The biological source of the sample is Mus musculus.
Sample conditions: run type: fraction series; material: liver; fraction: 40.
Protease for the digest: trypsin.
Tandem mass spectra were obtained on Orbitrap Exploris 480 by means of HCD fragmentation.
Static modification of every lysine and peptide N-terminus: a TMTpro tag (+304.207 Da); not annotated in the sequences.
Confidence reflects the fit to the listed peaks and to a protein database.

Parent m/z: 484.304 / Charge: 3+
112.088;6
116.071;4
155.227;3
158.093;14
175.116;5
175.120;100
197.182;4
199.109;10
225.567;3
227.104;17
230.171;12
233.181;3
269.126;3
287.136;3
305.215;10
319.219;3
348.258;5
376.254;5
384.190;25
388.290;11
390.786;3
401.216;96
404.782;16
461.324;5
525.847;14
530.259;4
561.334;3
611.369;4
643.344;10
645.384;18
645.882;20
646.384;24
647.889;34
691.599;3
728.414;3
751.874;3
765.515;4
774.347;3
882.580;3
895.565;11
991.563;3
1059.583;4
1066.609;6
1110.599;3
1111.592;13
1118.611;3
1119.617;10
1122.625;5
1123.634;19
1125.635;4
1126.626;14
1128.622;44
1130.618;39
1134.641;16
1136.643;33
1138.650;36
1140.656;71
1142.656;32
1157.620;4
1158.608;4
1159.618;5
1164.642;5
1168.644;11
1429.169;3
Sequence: AKLEPER - probable, 95%
Modified residues: only the fixed ones
Elemental formula: C52[13C]14H113N13[15N]4O18
Calculated mass: 1449.8801 Da
Explained intensity: 34%
Protein: Homogentisate 1,2-dioxygenase (Hgd, O09173)
Protein positions: 384-390
Organism: Mus musculus
Neutral mass: 1449.890 Da
Residues the ladder does not order: P5-E6
Fragment matches: 175.12 y1, 401.22 y3, 530.26 y4, 643.34 y5, 376.25 b1, 404.78 b2²⁺, 461.32 b3²⁺, 525.85 b4²⁺, 158.09 y1-NH3, 287.14 y2-NH3, 384.19 y3-NH3, 348.26 a1, 112.09 immonium R-NH3, 305.22 whole tag